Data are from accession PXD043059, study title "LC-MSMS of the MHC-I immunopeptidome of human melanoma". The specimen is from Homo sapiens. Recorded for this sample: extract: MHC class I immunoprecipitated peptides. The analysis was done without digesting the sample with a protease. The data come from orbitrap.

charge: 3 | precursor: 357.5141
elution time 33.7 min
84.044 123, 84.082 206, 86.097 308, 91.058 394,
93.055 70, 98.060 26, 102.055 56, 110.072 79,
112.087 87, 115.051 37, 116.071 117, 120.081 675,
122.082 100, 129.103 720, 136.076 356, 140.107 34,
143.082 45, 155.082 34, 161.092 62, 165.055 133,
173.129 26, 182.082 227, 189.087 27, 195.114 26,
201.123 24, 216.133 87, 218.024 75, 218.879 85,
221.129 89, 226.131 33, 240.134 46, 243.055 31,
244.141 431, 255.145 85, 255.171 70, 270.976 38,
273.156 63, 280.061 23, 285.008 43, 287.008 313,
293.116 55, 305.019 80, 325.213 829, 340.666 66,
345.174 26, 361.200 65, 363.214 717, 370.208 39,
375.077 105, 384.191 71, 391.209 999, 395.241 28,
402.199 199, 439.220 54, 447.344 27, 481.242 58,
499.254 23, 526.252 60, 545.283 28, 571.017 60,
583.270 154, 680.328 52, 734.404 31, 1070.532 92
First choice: RSFPGSKEY [99%]
PTMs: none
Formula: C48H71N13O15
Theoretical neutral mass: 1069.5193 Da
Mass error: +1.1 ppm
Intensity explained: 53%
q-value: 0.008
Protein match: Protocadherin Fat 1 (FAT1, Q14517)
Protein positions: 307-315
Residues whose order the peaks leave open: R1-S2, K7-E8
Annotated peaks:
immonium E-H2O: 84.044
immonium K-NH3: 84.082
immonium E: 102.055
immonium R-NH3: 112.087
immonium F: 120.081
immonium Y: 136.076
internal PG: 155.082
y1: 182.082
internal SK: 216.133
b2-H2O: 226.131
b2: 244.141
internal GSK-H2O: 255.145
internal GSK: 273.156
y2-H2O: 293.116
y6²⁺: 340.666
internal SKE: 345.174
a3: 363.214
internal PGSK: 370.208
b3: 391.209
internal GSKE: 402.199
y3: 439.220
internal PGSKE: 499.254
y4: 526.252
b5: 545.283
y5: 583.270
y6: 680.328
p: 1070.532